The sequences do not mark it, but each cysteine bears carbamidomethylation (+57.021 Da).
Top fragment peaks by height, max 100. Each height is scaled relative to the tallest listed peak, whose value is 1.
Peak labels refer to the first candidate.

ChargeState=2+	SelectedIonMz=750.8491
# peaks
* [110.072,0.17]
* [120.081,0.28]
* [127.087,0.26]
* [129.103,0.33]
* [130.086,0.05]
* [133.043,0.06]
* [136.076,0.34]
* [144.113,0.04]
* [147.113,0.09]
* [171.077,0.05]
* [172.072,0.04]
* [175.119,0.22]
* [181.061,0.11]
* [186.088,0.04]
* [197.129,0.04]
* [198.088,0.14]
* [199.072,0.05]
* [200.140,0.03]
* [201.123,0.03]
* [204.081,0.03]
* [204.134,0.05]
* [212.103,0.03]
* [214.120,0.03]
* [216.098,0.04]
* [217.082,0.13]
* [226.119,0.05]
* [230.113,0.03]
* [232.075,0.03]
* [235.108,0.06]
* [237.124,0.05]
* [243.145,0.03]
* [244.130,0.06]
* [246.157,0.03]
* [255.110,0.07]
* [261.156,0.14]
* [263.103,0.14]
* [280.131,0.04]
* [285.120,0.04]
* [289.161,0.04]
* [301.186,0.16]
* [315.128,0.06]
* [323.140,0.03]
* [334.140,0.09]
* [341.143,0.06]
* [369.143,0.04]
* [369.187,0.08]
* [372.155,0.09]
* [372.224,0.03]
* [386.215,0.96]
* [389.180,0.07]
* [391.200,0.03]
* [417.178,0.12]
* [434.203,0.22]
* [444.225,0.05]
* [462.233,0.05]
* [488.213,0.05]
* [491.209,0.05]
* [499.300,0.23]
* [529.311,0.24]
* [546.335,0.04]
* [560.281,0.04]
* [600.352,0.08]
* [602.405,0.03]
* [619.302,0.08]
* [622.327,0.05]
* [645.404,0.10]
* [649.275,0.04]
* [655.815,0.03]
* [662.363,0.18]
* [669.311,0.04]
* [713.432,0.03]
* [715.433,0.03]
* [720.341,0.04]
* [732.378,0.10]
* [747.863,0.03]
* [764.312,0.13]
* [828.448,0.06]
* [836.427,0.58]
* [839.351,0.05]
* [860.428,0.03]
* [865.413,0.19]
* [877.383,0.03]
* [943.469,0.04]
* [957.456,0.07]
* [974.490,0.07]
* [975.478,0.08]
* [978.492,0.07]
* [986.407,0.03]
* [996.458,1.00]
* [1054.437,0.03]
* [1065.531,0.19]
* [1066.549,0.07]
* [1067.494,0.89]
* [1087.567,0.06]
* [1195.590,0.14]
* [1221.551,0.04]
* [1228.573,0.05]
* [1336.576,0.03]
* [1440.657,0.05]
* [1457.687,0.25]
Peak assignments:
y1 +R: 175.119
y2 +N: 289.161
y3 +P: 386.215
y4 +L: 499.300
y5 +Y: 662.363
y7 +SS: 836.427
y8 +C: 996.458
y9 +A: 1067.494
b2 +FD: 263.103
b3 +K[Carbamyl]: 434.203
y3-NH3: 369.187
b3-NH3: 417.178
b4-NH3: 488.213
a2: 235.108
AC-CO internal: 204.081
PN internal: 212.103
AC internal: 232.075
K[Carbamyl]A internal: 243.145
imm. F: 120.081
imm. C(cam): 133.043
imm. Y: 136.076
Proposed sequence: FDK[Carbamyl]ACSSYLPNR
Confidence in the match: 80%
Alternative assignments: [Carbamyl]-FDKACSSYLPNR 10%

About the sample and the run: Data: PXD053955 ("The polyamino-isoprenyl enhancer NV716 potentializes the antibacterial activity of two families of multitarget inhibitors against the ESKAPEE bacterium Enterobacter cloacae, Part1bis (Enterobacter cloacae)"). Sample organism: Enterobacter cloacae. Sample details: strain: ATCC 23355; material: cell lysate; extract: streptavidin enrichment of click-labelled proteins. Protein cleavage by trypsin. MS/MS acquired on Q Exactive Plus. Where isotope peaks gave a fragment's charge, it was converted to its singly charged m/z.